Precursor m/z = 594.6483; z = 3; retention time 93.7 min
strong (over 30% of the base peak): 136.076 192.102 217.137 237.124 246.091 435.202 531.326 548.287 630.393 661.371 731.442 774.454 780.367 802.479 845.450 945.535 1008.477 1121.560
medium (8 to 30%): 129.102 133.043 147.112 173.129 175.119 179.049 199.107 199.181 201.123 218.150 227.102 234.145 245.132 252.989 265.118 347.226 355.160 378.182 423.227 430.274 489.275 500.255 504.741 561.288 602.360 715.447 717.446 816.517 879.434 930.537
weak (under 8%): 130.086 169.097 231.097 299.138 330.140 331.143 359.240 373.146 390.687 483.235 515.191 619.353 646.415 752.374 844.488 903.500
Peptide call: YYRPAEVELLLGC(cam)AK
Conf.: 0.99
Modifications: carbamidomethylation on C13; Calculated mass: 1780.9182 Da; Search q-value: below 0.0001; Source protein: GDP-mannose 4,6-dehydratase (NEMVEDRAFT_v1g248392, A7T0R9); Residues: 309-323
Peak assignments:
  435.202 y4
  548.287 y5
  1008.477 b8
  780.367 b6
  136.076 immonium Y
  661.371 y6
  1121.560 b9
  774.454 y7
  129.102 y1-H2O
  879.434 b7
  218.150 y2
  504.741 b8++
  378.182 y3
  201.123 y2-NH3
  133.043 immonium C(cam)
  147.112 y1
  561.288 b9++
  331.143 internal-LGC(cam)
  483.235 b3
  903.500 y8
  752.374 a6
  130.086 y1-NH3
  299.138 a2
  390.687 b6++
Apparently also in the isolation window: YTPEQC(cam)AQATVTALAR, 3+, precursor 593.96. Ions: y1 175.119, b2 265.118, y3 359.240, y4 430.274, y5 531.326, y6 630.393, y7 731.442, y8 802.479, y9 930.537

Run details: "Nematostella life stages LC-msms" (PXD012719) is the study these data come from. The sample material stems from Nematostella vectensis. Enzyme used for proteolysis: trypsin. Fragmentation: HCD; instrument: Q Exactive.